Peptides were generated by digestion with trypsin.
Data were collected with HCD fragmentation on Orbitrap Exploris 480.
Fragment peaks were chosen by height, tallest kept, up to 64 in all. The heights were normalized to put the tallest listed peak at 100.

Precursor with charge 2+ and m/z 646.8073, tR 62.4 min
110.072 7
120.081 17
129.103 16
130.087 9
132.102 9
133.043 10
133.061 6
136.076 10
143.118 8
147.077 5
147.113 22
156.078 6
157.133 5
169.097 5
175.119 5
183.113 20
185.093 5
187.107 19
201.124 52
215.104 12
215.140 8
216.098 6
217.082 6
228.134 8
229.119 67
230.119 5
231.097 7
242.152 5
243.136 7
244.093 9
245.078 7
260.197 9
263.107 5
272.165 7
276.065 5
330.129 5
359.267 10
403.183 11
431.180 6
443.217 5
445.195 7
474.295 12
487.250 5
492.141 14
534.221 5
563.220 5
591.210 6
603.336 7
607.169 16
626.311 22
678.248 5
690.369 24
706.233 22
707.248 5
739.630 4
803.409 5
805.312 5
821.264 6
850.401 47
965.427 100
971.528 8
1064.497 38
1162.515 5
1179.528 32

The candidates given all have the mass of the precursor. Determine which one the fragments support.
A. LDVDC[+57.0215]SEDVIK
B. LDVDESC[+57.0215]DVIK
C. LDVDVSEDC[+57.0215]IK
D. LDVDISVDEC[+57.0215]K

LDVDC[+57.0215]SEDVIK (A).

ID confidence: 99%
Assignments: 129.103: y1-H2O | 130.087: y1-NH3 | 133.043: immonium C(cam) | 147.113: y1 | 187.107: int(DV-CO) | 201.124: a2 | 215.104: int(DV) | 217.082: int(SE) | 229.119: b2 | 245.078: int(ED) | 260.197: y2 | 276.065: int(DC[+57.0215]) | 330.129: int(DVD) | 359.267: y3 | 431.180: int(SEDV) | 443.217: b4 | 474.295: y4 | 492.141: int(DC[+57.0215]SE) | 603.336: y5 | 690.369: y6 | 850.401: y7 | 965.427: y8 | 1064.497: y9 | 1179.528: y10